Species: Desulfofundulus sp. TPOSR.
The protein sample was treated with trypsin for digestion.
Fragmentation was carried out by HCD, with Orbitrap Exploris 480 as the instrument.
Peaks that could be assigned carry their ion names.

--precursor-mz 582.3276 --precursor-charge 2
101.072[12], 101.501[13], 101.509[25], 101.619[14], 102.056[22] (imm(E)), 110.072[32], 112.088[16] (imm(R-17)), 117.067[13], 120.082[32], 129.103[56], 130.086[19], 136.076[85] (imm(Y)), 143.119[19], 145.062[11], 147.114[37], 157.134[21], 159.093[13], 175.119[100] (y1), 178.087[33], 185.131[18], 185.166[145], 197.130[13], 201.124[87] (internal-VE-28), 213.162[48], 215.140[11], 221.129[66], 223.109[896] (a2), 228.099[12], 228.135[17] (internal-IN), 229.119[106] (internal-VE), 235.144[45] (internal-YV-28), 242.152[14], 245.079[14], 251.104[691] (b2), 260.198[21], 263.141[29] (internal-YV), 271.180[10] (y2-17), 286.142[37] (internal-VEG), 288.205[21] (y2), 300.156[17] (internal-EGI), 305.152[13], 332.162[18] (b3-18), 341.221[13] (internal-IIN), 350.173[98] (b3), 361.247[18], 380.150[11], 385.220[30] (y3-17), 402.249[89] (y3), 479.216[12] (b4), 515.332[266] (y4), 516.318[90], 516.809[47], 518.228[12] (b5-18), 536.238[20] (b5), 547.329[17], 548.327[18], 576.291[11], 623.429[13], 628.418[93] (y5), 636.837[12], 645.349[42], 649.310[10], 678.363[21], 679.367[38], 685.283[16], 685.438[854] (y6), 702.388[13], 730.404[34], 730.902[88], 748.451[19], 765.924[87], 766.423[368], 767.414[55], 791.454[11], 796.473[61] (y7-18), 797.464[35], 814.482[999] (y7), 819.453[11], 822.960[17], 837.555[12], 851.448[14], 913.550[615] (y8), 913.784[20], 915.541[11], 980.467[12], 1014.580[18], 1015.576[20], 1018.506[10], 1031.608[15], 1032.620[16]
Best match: SYVEGIINLR (confidence 99%)
Calculated monoisotopic mass: 1162.6346 Da
Precursor error: +5.2 ppm
Intensity explained: 73%
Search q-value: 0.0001
Observed mass: 1162.641 Da
Residues whose order the peaks leave open: S1-Y2